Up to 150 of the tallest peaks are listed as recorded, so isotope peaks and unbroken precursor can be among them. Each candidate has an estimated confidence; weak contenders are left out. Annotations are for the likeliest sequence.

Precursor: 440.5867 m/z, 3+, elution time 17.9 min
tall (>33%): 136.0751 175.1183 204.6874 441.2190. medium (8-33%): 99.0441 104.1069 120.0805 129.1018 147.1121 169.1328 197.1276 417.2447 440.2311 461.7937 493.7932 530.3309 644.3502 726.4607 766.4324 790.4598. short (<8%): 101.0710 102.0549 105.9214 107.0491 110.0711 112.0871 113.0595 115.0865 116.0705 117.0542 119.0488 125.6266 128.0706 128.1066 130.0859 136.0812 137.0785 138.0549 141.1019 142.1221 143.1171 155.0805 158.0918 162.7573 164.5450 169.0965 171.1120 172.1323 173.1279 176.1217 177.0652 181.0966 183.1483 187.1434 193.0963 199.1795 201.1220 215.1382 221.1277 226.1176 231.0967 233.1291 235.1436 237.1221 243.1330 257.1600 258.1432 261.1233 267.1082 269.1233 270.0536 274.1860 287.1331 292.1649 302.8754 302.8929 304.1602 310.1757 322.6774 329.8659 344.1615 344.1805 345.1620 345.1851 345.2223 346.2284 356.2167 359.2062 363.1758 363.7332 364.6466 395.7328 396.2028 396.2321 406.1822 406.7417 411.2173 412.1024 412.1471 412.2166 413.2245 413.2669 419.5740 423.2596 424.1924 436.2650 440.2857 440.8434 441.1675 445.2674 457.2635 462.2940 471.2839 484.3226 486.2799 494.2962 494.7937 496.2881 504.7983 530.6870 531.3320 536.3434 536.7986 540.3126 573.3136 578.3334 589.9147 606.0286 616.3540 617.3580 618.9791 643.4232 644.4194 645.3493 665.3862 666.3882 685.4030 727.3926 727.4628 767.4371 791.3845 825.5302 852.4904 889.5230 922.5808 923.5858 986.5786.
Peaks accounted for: 112.09 (R-NH3 immonium); 136.08 (Y immonium); 137.08 (Y immonium 13C); 143.12 (a2); 158.09 (y1-NH3); 171.11 (b2); 175.12 (y1); 176.12 (y1 13C); 257.16 (y2-NH3); 274.19 (y2); 344.16 (int PVM[Oxidation]); 345.16 (int PVM[Oxidation] 13C); 345.22 (y3); 346.23 (y3 13C); 363.73 (y6-CH4SO++); 395.73 (y6++); 396.23 (y6++ 13C); 413.27 (y7-CH4SO++); 445.27 (y7++); 461.79 (y8-CH4SO++); 462.29 (y8-CH4SO++ 13C); 493.79 (y8++); 494.30 (y8++ 13C); 494.79 (y8++ 13C2); 643.42 (y5); 726.46 (y6-CH4SO); 727.46 (y6-CH4SO 13C); 790.46 (y6); 825.53 (y7-CH4SO); 889.52 (y7); 922.58 (y8-CH4SO); 923.59 (y8-CH4SO 13C); 986.58 (y8)
Proposed peptide: IGYPVM[Oxidation]IK[Carbamidomethyl]AVR - 75% or anything else - 25%
Observed mass: 1318.738 Da

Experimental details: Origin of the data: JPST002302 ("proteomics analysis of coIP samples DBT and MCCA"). organism=Mus musculus. Recorded for this sample: treatment: anti-MCCA antibody pull-down. Cleavage enzyme: trypsin. Acquisition details: instrument Q Exactive, fragmentation HCD.